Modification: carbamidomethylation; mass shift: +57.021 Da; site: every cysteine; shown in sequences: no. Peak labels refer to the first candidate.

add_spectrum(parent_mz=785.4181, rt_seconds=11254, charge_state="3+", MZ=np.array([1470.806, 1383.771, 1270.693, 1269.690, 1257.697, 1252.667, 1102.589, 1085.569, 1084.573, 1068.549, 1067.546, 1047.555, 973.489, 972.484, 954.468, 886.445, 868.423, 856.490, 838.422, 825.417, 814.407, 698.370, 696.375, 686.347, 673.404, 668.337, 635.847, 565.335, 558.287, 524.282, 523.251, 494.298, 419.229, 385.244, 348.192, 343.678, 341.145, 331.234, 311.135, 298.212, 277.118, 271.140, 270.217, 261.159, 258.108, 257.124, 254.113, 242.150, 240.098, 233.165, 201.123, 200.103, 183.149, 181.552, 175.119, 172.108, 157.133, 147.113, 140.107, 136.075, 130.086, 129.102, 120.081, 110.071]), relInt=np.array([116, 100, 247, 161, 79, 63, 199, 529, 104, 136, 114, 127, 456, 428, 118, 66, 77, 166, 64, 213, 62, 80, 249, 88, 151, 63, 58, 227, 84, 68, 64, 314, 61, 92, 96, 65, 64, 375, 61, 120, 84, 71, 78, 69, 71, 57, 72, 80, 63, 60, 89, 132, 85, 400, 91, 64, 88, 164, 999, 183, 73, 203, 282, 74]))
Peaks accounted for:
147.113,y1+ +K
331.234,y2+ +K(prop)
494.298,y3+ +Y
565.335,y4+ +A
696.375,y5+ +M
825.417,y6+ +E
200.103,b2+ +QA
271.140,b3+ +A
558.287,b6+ +SSL
686.347,b7+ +Q
814.407,b8+ +Q
1085.569,b11+ +ASL
1269.690,b12+ +K(prop)
129.102,y1-H2O+
130.086,y1-NH3+
254.113,b3-NH3+
341.145,b4-NH3+
668.337,b7-H2O+
868.423,b9-NH3+
954.468,b10-H2O+
1067.546,b11-H2O+
172.108,a2+
201.123,internal-SL
233.165,internal-LF-CO
242.150,internal-LQ
257.124,internal-QQ
261.159,internal-LF
270.217,internal-LK(prop)-CO
277.118,internal-FE
298.212,internal-LK(prop)
348.192,internal-YK(prop)
385.244,internal-SLK(prop)
419.229,internal-AYK(prop)
120.081,imm(F)
136.075,imm(Y)
1068.549,b11-H2O+ M+1
1270.693,b12+ M+1
First choice: QAASSLQQASLK(prop)LFEMAYK(prop)K
Estimated confidence: 90%
Modifications: propionylation on K12 and propionylation on K19; Formula: C106H172N26O32S; Explained intensity: 54%

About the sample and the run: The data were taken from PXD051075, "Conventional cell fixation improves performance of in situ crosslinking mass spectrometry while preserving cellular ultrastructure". The study's record names Escherichia coli and Homo sapiens. Experimental condition: strain: A549; material: cells; treatment: 4% formaldehyde fixation; dose: 1 mM labeling reagent; time: 30 min labeling; medium: Ham's F-12K with 10% FBS. Cleavage enzyme: trypsin. The fragmentation method was HCD, and the measurements were made on Orbitrap Eclipse.